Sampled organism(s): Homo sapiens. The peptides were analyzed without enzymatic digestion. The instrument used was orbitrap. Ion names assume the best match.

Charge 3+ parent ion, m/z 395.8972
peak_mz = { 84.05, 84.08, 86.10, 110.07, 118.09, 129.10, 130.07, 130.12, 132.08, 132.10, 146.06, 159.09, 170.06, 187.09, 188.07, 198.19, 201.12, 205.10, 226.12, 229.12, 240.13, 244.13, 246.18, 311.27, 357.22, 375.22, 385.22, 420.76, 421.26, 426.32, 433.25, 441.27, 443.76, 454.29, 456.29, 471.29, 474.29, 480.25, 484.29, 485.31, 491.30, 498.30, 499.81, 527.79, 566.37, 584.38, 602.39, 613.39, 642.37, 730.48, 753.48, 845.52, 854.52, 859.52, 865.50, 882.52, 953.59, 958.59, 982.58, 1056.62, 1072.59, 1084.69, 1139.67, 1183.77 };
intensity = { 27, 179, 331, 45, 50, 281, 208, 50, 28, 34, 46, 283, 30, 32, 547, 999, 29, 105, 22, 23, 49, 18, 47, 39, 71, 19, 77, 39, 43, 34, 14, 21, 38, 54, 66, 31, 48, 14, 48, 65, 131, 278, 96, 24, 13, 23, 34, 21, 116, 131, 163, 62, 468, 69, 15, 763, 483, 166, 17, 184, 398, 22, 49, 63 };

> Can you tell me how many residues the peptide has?
It contains 9 residues.

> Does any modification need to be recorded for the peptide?
No, none.

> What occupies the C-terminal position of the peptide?
Tryptophan, symbol W.

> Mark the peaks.
882.52,b7
854.52,a7
1072.59,y8
86.10,immonium L/I
159.09,immonium W
498.30,b4
753.48,b6
491.30,b8(2+)
205.10,y1
385.22,LRD internal
484.29,LRDV internal
187.09,y1-18
84.05,immonium E-18
527.79,y8-18(2+)
865.50,b7-17
433.25,b7-17(2+)

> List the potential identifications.
LLRDVREVW [0.99]

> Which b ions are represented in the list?
b4, b6, b7 and b8.

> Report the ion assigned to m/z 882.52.
It is b7 at m/z 882.52: the first 7 residues (LLRDVRE), charge 1+.

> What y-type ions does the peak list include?
y1 and y8.